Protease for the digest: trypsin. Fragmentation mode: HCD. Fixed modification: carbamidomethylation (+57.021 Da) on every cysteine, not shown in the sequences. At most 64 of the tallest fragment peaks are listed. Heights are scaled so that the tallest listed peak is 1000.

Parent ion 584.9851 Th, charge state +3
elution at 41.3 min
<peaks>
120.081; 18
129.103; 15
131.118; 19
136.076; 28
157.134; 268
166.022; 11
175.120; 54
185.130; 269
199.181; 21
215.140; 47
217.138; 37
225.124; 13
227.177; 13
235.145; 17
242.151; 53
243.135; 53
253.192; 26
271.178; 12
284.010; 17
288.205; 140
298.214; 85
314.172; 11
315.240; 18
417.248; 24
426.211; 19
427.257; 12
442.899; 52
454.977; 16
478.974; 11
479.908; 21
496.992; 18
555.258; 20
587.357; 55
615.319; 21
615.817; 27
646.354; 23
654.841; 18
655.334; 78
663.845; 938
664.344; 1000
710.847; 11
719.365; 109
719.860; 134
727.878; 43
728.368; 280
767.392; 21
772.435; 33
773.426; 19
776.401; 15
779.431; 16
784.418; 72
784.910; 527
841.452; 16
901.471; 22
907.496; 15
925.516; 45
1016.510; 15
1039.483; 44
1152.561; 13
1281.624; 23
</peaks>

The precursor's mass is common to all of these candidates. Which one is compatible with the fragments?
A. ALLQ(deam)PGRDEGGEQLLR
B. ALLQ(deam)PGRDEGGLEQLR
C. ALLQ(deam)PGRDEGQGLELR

Which one? C, ALLQ(deam)PGRDEGQGLELR.

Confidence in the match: 0.99
Interpreted peaks:
157.134 a2
175.120 y1
185.130 b2
199.181 int. LL-28
215.140 int. LQ(deam)-28
227.177 int. LL
243.135 int. LQ(deam)
271.178 y2-17
288.205 y2
298.214 b3
417.248 y3
426.211 int. PGRD
427.257 b4
555.258 int. PGRDE
587.357 y5
615.319 y11(2+)
615.817 y11(2+) iso1
654.841 y12-18(2+)
655.334 y12-17(2+)
663.845 y12(2+)
664.344 y12(2+) iso1
719.365 y13-18(2+)
719.860 y13-17(2+)
728.368 y13(2+)
772.435 y7
776.401 y14-17(2+)
784.910 y14(2+)
841.452 y15(2+)
901.471 y8
1016.510 y9